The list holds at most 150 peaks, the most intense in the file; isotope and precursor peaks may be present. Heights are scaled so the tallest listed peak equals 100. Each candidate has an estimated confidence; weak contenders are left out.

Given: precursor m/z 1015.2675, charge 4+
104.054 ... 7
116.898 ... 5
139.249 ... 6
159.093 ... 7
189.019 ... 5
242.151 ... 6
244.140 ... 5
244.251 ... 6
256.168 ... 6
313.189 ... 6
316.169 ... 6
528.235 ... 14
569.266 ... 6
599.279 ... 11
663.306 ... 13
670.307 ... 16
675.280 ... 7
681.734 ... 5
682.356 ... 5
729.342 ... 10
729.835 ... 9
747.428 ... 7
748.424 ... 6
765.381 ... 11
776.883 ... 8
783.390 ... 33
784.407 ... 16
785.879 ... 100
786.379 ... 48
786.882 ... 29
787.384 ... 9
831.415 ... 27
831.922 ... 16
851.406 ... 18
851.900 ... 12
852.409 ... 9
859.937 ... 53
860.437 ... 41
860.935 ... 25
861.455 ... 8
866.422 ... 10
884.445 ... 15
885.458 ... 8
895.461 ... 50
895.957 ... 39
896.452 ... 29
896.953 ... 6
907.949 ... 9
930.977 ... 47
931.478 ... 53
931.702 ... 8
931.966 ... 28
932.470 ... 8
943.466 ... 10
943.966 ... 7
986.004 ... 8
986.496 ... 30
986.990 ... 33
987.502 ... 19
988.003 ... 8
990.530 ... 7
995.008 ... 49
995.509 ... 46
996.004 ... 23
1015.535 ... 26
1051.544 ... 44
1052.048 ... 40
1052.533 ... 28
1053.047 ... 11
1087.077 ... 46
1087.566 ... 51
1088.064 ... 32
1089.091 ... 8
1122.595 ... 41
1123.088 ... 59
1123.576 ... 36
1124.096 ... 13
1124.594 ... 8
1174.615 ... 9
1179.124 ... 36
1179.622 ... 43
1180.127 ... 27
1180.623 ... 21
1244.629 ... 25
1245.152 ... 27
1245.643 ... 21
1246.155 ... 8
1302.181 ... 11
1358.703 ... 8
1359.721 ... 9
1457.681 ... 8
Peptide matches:
1. TPDDVAALTWDSANLMLAALQAAGPMSGDLAKDREALMK (0.90)
Mods: none; Chemical formula: C174H285N47O58S3; Theoretical neutral mass: 4056.9959 Da; Mass error: +11.1 ppm; Bonds covered: 18 of 38; From protein: Branched-chain amino acid ABC transporter substrate-binding protein (C3Y92_15025, A0A4P6HST2); Residues the ladder does not order: T1-V5, W10-N14, P25-A31, K32-D33, R34-K39
Labelled peaks: [(1123.088, "y22²⁺ iso1"), (931.478, "y18²⁺ iso1"), (859.937, "y16²⁺"), (895.461, "y17²⁺"), (995.008, "y19²⁺"), (930.977, "y18²⁺"), (1087.077, "y21²⁺"), (995.509, "y19²⁺ iso1"), (1051.544, "y20²⁺"), (1179.622, "y23²⁺ iso1"), (1122.595, "y22²⁺"), (860.437, "y16²⁺ iso1"), (1052.048, "y20²⁺ iso1"), (895.957, "y17²⁺ iso1"), (1179.124, "y23²⁺"), (986.990, "y19-NH3²⁺ iso1"), (783.390, "b8"), (986.496, "y19-NH3²⁺"), (896.452, "y17²⁺ iso2"), (1052.533, "b10-H2O"), (831.415, "y15²⁺"), (1180.127, "y23²⁺ iso2"), (1244.629, "y24²⁺"), (860.935, "y16²⁺ iso2"), (996.004, "y19²⁺ iso2"), (1180.623, "y23²⁺ iso3"), (851.406, "y16-NH3²⁺"), (831.922, "y15²⁺ iso1"), (670.307, "b7"), (884.445, "b9"), (528.235, "b5"), (851.900, "y16-NH3²⁺ iso1"), (599.279, "b6"), (765.381, "b8-H2O"), (866.422, "b9-H2O"), (852.409, "y16-NH3²⁺ iso2"), (1457.681, "b14"), (986.004, "y19-H2O²⁺"), (990.530, "y8"), (104.054, "imm M"), (747.428, "y6"), (159.093, "imm W"), (896.953, "y17²⁺ iso3"), (242.151, "internal LQ"), (256.168, "internal AAL"), (313.189, "internal ALQ")]

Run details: The sample: material: cells; genotype: wild type; treatment: electron donor: methanol; dose: 20 mM; medium: sulfate basal medium with cobalt and vitamin B12; time: mid-exponential phase. Cleavage enzyme: trypsin. Fragmentation by HCD; spectra measured on Orbitrap Exploris 480.